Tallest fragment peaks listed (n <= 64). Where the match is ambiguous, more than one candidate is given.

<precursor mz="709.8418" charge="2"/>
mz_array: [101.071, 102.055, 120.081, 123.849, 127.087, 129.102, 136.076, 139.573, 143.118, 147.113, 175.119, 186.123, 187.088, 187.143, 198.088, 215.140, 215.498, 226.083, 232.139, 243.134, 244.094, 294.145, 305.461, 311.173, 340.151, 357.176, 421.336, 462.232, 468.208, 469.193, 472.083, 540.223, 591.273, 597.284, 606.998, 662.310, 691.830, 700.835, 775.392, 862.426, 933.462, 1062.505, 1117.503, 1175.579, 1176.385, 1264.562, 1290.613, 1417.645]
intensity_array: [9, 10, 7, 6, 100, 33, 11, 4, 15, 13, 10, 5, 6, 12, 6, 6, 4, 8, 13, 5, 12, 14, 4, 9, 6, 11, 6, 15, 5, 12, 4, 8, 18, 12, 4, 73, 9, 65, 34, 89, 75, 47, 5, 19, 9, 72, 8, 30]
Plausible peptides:
#1 QS[+27.9949]LEASLAETEGR - 0.90
Elemental formula: C57H95N17O25 | Precursor error: +0.4 ppm | Intensity explained: 57% | Protein match: Keratin, type I cytoskeletal 10 (KRT10, P13645) | Taxon: Homo sapiens
Assignments: {"a1+": 101.071, "imm E": 102.055, "y1+": 175.119, "internal LE-CO": 215.140, "b2-H2O+": 226.083, "y2+": 232.139, "internal LE": 243.134, "b2+": 244.094, "b3-NH3+": 340.151, "b3+": 357.176, "y4+": 462.232, "b4-H2O+": 468.208, "b4-NH3+": 469.193, "y5+": 591.273, "y6+": 662.310, "prec-H2O++": 700.835, "y7+": 775.392, "y8+": 862.426, "y9+": 933.462, "y10+": 1062.505, "y11+": 1175.579, "y12+": 1290.613}

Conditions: Sample source (organism): Flavobacterium johnsoniae. Cells cross-linked with DSSO, lysed in DDM, anti-GFP agarose pull-down, short SDS-PAGE stacking, in-gel trypsin digest; nanoLC C18 50 cm, Q Exactive Plus, data-dependent top-10 HCD, label-free quantification. Recorded for this sample: strain: CJ1827 (streptomycin-resistant derivative of ATCC 17061); material: cell lysate; medium: Casitone Yeast Extract (CYE); extract: anti-GFP co-immunoprecipitation after DSSO cross-linking. The protease here was trypsin. For these measurements the instrument was Q Exactive Plus. Fragment peaks have been charge-reduced to 1+ wherever their charge could be determined.